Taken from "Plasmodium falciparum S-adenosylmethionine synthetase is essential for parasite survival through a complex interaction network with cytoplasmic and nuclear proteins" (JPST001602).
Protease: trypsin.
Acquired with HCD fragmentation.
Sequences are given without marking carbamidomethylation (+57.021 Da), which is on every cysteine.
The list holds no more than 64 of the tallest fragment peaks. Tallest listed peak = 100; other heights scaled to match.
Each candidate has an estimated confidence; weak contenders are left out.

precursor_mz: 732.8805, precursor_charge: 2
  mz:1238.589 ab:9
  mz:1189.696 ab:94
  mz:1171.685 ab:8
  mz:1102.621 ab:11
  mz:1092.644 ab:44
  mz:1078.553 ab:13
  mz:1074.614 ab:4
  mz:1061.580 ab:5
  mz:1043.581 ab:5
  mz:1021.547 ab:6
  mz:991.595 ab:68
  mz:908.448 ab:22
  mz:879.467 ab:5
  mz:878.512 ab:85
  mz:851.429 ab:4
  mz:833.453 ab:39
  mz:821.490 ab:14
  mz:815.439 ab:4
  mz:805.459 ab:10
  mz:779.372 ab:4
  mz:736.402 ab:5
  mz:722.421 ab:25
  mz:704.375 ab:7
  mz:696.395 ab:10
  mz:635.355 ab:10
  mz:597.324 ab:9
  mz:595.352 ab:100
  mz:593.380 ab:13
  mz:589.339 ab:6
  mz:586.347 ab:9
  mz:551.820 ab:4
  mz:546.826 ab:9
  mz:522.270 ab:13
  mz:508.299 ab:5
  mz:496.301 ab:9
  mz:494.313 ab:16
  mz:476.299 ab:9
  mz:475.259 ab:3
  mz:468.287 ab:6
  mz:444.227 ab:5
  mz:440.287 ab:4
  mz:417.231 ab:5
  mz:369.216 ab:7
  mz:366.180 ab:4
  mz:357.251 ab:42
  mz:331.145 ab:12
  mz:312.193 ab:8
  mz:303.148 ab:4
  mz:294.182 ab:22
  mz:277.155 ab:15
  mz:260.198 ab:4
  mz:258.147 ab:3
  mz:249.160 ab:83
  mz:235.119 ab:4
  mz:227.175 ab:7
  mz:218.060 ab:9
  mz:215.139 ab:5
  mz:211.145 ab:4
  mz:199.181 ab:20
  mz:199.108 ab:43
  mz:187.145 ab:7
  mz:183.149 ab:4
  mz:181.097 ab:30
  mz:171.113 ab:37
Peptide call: ILCGLGFDSNLQK (good, 90%)
Mods: only the fixed ones | Molecular formula: C64H105N17O20S | Explained intensity: 9% | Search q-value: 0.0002
Fragment ions:
mz,ion
589.34,y(5)
851.43,y(7)
908.45,y(8)
1021.55,y(9)
1078.55,y(10)
1238.59,y(11)
227.18,b(2)
444.23,b(4)
258.15,y(2)-NH3
199.18,a(2)
Probable co-eluting peptide: YIPTLGVEVHPLK, charge 2, m/z 733.43; its peaks: y(2) 260.20, b(2) 277.16, y(3) 357.25, b(4) 475.26, y(4) 494.31, y(5) 593.38, y(6) 722.42, y(7) 821.49, y(8) 878.51, y(9) 991.60, y(10) 1092.64, y(11) 1189.70